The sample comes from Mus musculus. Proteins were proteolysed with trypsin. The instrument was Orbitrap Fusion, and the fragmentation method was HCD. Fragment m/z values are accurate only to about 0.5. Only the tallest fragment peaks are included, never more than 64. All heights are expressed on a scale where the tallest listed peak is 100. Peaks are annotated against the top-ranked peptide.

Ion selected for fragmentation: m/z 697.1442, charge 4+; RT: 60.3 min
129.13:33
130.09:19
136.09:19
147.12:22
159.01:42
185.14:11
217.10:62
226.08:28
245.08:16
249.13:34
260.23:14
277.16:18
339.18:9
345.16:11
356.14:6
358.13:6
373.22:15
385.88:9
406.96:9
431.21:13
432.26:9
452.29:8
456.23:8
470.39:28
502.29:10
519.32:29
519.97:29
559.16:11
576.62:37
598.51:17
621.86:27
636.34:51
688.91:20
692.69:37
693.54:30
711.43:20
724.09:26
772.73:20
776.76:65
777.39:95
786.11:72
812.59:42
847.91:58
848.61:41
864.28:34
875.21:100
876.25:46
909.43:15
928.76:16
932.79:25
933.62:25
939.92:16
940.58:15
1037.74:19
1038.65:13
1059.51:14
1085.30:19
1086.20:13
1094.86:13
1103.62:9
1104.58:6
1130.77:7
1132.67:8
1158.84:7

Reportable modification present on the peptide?
None to report.

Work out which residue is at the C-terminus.
Lysine (K).

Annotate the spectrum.
y1-H2O 129.13
y1 147.12
imm(W) 159.01
a2 217.10
b2 245.08
y2 260.23
y3 373.22
y7^2 406.96
b3 431.21
y4-H2O 452.29
y4 470.39
y9^2 519.32
y15^3 576.62
y5 598.51
y12^2 688.91
y6 711.43
y20^3 786.11
y7 812.59
y21^3 847.91
y15^2 864.28
b14^2 875.21
y16^2 928.76
y8 940.58
y9 1037.74
y9 isotope 1038.65
b8 1059.51
y19^2 1085.30
b18^2 1094.86
b19^2 1158.84

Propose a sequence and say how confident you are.
  MIWWANKEPRPPLEPQTIKPILK (confidence 0.99)

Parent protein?
Stalled ribosome sensor GCN1 (Gcn1, E9PVA8), residues 2573 to 2595.

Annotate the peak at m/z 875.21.
m/z 875.21 is b14^2: the first 14 residues (MIWWANKEPRPPLE), charge 2+.